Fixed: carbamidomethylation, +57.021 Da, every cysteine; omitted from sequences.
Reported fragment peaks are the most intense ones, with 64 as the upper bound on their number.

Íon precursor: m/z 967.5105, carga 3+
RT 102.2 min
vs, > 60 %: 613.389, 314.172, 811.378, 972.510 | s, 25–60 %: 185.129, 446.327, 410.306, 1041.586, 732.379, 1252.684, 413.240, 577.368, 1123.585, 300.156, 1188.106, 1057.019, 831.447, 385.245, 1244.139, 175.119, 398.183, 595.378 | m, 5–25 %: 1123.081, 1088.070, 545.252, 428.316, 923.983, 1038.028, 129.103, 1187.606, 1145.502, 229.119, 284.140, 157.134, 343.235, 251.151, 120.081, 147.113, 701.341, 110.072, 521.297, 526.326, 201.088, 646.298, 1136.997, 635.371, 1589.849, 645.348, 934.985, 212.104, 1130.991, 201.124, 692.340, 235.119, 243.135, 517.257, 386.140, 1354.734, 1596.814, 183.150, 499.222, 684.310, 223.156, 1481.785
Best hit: LAEVLEAVMPHLDQTPNPLVSSVFHR at M+1
Confidence: probable, 90%
Chemical formula: C130H207N35O38S | Calculated mass: 2898.5062 Da | From protein: Ubiquitin conjugation factor E4 A (UBE4A, Q14139) | Taxon: Homo sapiens | Neutral mass: 2899.510 Da (M+1 peak)
Assignments:
- b_3, 314.172
- y_17(2+), 972.510
- b_2, 185.129
- y_9, 1041.586
- y_6, 732.379
- y_11, 1252.684
- b_4, 413.240
- y_20(2+) isotope, 1123.585
- int AEV, 300.156
- y_21(2+) isotope, 1188.106
- y_7, 831.447
- a_4, 385.245
- y_22(2+), 1244.139
- y_1, 175.119
- y_20(2+), 1123.081
- y_16(2+), 923.983
- y_18(2+), 1038.028
- y_21(2+), 1187.606
- int EV, 229.119
- a_2, 157.134
- int HL, 251.151
- Imm-F, 120.081
- Imm-H, 110.072
- y_9(2+), 521.297
- b_5, 526.326
- int AE, 201.088
- y_5, 645.348
- int PN, 212.104
- int EV-CO, 201.124
- int PHLDQT, 692.340
- int PH, 235.119
- int LE, 243.135
- y_14, 1596.814
- int HL-CO, 223.156
- y_13, 1481.785

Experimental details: Sample organism: Homo sapiens. Sample details: material: bladder tissue; method: LC-MS/MS, Q Exactive HF. Proteins were cut into peptides with trypsin. Dissociation method: HCD.